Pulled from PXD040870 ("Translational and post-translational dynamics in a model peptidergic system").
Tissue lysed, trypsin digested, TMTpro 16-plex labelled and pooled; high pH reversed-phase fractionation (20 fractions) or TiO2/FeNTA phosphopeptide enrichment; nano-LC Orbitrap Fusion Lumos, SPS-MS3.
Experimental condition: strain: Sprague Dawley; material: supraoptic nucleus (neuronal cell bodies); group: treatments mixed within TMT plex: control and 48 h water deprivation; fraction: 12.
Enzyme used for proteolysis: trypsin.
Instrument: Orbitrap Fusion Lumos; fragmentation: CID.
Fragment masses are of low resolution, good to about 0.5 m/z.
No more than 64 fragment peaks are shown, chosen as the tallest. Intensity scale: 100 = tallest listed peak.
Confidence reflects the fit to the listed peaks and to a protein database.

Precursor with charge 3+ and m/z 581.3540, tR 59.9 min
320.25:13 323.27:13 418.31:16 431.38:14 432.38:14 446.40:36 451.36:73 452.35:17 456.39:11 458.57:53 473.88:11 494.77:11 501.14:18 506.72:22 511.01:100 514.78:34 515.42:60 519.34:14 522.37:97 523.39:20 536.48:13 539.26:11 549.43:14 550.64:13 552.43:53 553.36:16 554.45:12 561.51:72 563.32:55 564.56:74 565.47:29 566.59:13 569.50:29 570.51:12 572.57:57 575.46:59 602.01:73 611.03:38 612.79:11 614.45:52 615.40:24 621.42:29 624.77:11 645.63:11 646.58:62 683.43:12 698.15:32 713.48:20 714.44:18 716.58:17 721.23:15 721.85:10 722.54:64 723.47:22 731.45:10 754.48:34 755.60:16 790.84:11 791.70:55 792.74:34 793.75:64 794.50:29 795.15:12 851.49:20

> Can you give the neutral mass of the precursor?
Neutral mass: 1741.040 Da; formula: (m/z − 1.00728) × 3.

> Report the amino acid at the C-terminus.
Lysine, written K.

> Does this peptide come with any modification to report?
Affirmative: a TMTpro tag on the N-terminus and a TMTpro tag on K11.

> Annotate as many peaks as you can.
b7²⁺ = 511.01, y2 = 522.37, y1 = 451.36, b8²⁺ = 561.51, y4 = 722.54, b10²⁺ = 646.58, b2 = 515.42, p-H2O³⁺ = 575.46, y9²⁺ = 614.45, b9²⁺ = 611.03, b6²⁺ = 446.40, b5 = 754.48, y3 = 621.42, y4 M+1 = 723.47, y2 M+1 = 523.39, y5 = 851.49, y1 M+1 = 452.35, b5 M+1 = 755.60, b4 = 683.43, y6²⁺ = 494.77

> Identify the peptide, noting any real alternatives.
{"[+304.2071]-PLPAAHETVAK[+304.2071]": "99%"}

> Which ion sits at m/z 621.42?
m/z 621.42 corresponds to y3, i.e. the last 3 residues (VAK), charge 1+.

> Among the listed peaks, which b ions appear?
b2, b4, b5, b6, b7, b8, b9 and b10.

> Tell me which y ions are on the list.
y1, y2, y3, y4, y5, y6 and y9.